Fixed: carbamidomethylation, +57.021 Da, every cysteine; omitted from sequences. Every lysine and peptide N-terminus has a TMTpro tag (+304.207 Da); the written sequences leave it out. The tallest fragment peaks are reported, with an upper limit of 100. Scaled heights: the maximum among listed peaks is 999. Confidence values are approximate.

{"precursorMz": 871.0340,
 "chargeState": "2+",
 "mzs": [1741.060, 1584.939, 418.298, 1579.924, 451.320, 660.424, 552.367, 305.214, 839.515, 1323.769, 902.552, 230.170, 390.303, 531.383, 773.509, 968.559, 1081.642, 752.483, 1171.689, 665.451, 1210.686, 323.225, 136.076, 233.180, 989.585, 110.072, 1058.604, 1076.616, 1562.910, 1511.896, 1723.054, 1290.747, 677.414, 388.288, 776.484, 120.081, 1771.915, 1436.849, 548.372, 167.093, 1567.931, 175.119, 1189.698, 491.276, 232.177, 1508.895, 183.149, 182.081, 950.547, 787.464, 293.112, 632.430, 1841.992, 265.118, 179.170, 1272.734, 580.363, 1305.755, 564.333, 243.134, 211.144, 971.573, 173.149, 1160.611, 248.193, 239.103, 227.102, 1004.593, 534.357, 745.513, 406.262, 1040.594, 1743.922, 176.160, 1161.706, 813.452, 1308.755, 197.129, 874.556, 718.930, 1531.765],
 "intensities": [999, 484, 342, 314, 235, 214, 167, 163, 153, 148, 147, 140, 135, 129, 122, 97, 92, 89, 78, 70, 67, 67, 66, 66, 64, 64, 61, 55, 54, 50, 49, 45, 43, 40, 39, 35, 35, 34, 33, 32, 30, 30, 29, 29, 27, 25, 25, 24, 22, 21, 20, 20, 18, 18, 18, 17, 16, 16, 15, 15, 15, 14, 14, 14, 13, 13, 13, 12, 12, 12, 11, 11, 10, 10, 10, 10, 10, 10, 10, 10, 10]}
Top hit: ILELESSLTK [99%]
Chemical formula: C66[13C]14H139N13[15N]4O24; Precursor error: +0.3 ppm; Share of listed intensity explained: 64%; Backbone bonds with an ion: 9 of 9; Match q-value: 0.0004; Protein match: Golgin subfamily A member 4 isoform X1 (GOLGA4, A0A9F5IXR8); Residues: 628-637; Taxon: Python bivittatus; Residues whose order the peaks leave open: none
Annotation:
* 451.320 = y1
* 552.367 = y2
* 665.451 = y3
* 752.483 = y4
* 839.515 = y5
* 968.559 = y6
* 1081.642 = y7
* 1210.686 = y8
* 1323.769 = y9
* 418.298 = b1
* 531.383 = b2
* 660.424 = b3
* 773.509 = b4
* 902.552 = b5
* 989.585 = b6
* 1076.616 = b7
* 1189.698 = b8
* 1290.747 = b9
* 534.357 = y2-H2O
* 950.547 = y6-H2O
* 1305.755 = y9-H2O
* 971.573 = b6-H2O
* 1058.604 = b7-H2O
* 1171.689 = b8-H2O
* 1272.734 = b9-H2O
* 390.303 = a1
* 632.430 = a3
* 745.513 = a4
* 874.556 = a5
* 1161.706 = a8
* 1741.060 = prec
* 243.134 = int LE
* 305.214 = whole tag

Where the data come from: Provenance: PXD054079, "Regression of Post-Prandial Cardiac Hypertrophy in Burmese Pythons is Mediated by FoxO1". The sample was sourced from Python bivittatus. Recorded for this sample: material: heart ventricle tissue; mixed: pooled feeding timepoints (TMT multiplex). The digestion used trypsin. Instrument for these spectra: Q Exactive HF-X. Note that fragments of known charge are reported as if singly charged.